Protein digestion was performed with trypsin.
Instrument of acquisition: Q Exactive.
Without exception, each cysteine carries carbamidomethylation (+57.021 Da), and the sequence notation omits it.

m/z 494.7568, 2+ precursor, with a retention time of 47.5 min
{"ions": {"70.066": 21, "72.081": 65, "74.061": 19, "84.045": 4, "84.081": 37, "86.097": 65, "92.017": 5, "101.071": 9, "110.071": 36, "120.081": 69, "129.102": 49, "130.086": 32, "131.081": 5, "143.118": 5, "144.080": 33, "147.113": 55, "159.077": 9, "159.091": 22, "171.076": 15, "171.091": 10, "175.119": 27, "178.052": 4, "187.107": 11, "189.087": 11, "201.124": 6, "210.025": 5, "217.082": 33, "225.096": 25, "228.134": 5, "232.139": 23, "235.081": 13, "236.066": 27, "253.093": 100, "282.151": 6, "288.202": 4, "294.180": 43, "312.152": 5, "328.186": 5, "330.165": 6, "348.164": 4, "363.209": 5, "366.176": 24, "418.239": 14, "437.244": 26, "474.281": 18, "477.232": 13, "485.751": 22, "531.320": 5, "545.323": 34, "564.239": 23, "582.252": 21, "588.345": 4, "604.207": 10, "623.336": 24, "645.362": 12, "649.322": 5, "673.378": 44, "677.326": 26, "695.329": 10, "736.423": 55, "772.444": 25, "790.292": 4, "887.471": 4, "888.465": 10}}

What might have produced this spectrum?
DHLESLFK
ID confidence: confident

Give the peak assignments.
y1 147.113 | y2 294.180 | y5 623.336 | y6 736.423 | y7++ 437.244 | b2 253.093 | b3 366.176 | b5 582.252 | b6 695.329 | y1-H2O 129.102 | y1-NH3 130.086 | b2-H2O 235.081 | b3-H2O 348.164 | b5-H2O 564.239 | b6-H2O 677.326 | a2 225.096 | parent-H2O++ 485.751 | internal ES-CO 189.087 | internal SL 201.124 | internal ES 217.082 | internal LES-H2O 312.152 | internal LES 330.165 | internal ESLF 477.232 | Imm-E-H2O 84.045 | Imm-K-NH3 84.081 | Imm-L/I 86.097 | Imm-H 110.071 | Imm-F 120.081

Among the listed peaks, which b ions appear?
b2, b3, b5 and b6.

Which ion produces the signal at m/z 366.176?
At m/z 366.176 the ion is b3, which denotes the first 3 residues (DHL), charge 1+.

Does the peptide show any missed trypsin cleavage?
There are none.